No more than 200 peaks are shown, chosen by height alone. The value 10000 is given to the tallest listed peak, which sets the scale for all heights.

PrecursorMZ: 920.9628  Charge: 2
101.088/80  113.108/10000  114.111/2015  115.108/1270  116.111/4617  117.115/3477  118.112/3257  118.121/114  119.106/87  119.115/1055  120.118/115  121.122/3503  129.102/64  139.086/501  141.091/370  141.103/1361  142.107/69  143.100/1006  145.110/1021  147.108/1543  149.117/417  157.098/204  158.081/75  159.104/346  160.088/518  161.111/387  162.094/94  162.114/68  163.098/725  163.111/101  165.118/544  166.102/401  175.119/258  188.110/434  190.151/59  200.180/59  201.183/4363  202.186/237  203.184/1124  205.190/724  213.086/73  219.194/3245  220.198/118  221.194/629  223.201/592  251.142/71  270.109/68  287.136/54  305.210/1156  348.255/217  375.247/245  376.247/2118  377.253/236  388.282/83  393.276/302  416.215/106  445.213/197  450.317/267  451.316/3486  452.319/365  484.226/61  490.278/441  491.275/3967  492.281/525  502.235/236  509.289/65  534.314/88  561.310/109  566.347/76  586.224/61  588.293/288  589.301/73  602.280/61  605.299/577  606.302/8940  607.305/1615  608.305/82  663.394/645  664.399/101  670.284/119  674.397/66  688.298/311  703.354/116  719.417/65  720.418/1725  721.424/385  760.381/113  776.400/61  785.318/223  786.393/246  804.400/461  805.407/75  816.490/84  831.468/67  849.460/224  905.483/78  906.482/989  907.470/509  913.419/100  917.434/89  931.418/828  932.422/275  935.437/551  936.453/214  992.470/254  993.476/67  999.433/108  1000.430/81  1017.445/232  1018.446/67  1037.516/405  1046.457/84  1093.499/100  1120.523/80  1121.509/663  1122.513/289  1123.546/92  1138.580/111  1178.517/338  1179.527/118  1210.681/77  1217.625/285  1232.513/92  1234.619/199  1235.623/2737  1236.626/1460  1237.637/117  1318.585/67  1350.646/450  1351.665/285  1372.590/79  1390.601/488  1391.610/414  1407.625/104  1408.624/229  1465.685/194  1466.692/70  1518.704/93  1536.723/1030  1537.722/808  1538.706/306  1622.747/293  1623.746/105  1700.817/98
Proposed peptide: [+304.2054]-ADDPTMGEGPDK[+304.2054]
Estimated probability: 0.99
Lower-ranked matches: -
Calculated mass: 1839.9134 Da; Precursor error: -1.3 ppm; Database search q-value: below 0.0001; Measured neutral mass: 1839.911 Da; Residues whose order the peaks leave open: none
Fragment assignments:
451.316 → y1
566.347 → y2
663.394 → y3
720.418 → y4
849.460 → y5
906.482 → y6
1037.516 → y7
1138.580 → y8
1235.623 → y9
1350.646 → y10
1465.685 → y11
376.247 → b1
491.275 → b2
606.302 → b3
703.354 → b4
804.400 → b5
935.437 → b6
992.470 → b7
1121.509 → b8
1178.517 → b9
1390.601 → b11
1217.625 → y9-18
588.293 → b3-18
786.393 → b5-18
917.434 → b6-18
1372.590 → b11-18
348.255 → a1
213.086 → int(DP)
270.109 → int(GPD)
305.210 → cleaved tag
113.108 → reporter ion
114.111 → reporter ion
115.108 → reporter ion
116.111 → reporter ion
117.115 → reporter ion
118.112 → reporter ion
118.121 → reporter ion
119.106 → reporter ion
119.115 → reporter ion
120.118 → reporter ion
121.122 → reporter ion
377.253 → b1 iso1
452.319 → y1 iso1
492.281 → b2 iso1
589.301 → b3-18 iso1
607.305 → b3 iso1
608.305 → b3 iso2
664.399 → y3 iso1
721.424 → y4 iso1
805.407 → b5 iso1
993.476 → b7 iso1
1122.513 → b8 iso1
1179.527 → b9 iso1
1236.626 → y9 iso1
1237.637 → y9 iso2
1391.610 → b11 iso1
1466.692 → y11 iso1

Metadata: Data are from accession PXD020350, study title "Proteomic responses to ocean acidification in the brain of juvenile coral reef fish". The material is from Acanthochromis polyacanthus. Recorded for this sample: material: whole brain; time: juvenile, 5 weeks old; extract: protein, tryptic peptides, SCX fractionated; mixed channels: control and elevated CO2 (short-term, long-term, inter-generational) for sensitive and tolerant parental phenotypes. The protease used was trypsin. Note that the instrument was Q Exactive HF.